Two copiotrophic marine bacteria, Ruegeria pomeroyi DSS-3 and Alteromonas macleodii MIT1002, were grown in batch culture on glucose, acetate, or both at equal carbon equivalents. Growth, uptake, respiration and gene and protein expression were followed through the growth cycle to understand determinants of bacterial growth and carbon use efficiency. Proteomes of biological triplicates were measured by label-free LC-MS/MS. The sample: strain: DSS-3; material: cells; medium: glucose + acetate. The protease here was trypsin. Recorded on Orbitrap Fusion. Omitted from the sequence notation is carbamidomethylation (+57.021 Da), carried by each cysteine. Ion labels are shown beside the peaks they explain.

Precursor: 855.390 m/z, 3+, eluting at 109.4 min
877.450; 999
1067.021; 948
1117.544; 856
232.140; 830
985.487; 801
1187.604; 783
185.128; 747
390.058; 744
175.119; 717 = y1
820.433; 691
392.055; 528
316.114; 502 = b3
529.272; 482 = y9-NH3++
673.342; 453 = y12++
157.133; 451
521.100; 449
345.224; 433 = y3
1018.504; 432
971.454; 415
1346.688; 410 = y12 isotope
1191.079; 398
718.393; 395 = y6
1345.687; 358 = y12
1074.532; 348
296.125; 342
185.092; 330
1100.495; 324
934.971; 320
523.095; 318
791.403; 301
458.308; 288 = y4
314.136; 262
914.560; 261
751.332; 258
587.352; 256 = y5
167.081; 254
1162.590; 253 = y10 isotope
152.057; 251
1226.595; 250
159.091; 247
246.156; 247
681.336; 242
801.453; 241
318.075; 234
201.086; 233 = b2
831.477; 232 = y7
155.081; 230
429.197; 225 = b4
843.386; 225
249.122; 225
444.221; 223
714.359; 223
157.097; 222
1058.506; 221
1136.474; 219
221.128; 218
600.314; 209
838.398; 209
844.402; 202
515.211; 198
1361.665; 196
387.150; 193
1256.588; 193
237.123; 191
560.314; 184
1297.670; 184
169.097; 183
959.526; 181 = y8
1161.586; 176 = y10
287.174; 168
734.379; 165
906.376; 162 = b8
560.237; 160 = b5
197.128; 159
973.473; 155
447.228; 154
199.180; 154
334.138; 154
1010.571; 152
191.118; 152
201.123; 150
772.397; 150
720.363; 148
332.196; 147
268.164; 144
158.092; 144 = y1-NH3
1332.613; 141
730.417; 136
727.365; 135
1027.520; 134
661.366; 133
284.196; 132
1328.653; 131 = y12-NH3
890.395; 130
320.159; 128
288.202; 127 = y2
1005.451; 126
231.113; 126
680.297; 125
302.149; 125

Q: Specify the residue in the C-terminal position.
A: R, arginine.

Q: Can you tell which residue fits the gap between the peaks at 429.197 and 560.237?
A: The distance between the peaks is 131.040, which fits the residue mass of methionine (M), 131.040.

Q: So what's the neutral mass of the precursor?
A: By the relation M = (m/z − 1.00728) × 3, M is 2563.148 Da.

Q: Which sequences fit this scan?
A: AEDLMM[Oxidation]QAPSEPSSDQLMELGLR
Probability correct: 0.95
Looks chimeric with: LGIPLKEQMILAGVEGAENAPAEGR, charge 3, m/z 855.12; its peaks: 232.14 y2, 284.20 b3, 600.31 y6, 971.45 y10, 1010.57 b9, 1100.50 y11, 1256.59 y13